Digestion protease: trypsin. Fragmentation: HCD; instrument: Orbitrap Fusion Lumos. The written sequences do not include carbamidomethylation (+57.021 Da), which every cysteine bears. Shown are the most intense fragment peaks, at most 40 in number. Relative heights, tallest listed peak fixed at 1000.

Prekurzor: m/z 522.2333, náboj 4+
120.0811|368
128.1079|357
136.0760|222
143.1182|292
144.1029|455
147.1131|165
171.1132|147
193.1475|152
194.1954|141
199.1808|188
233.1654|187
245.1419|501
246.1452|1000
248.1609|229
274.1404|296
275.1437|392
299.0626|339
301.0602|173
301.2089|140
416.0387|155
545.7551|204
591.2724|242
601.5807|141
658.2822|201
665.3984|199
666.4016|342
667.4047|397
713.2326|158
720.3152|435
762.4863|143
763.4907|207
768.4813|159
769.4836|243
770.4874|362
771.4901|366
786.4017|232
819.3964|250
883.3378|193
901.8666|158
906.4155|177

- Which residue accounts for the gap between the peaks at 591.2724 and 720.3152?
  The spacing comes out at 129.0428. That corresponds to glutamate (E), residue mass 129.0426.

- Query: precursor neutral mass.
  By the relation M = (m/z − 1.00728) × 4, M is 2084.904 Da.

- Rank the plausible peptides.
  IGICGEHGGDPSSVEFCHK
Confidence: 99%
Alternative assignments: none

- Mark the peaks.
  immonium F = 120.0811, a2 = 143.1182, y1 = 147.1131, b2 = 171.1132, int(SSV) = 274.1404, y9^2 = 545.7551, y4 = 591.2724, y16^3 = 601.5807, y18^3 = 658.2822, y5 = 720.3152, y7 = 906.4155

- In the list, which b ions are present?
  b2.

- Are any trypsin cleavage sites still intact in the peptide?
  None present.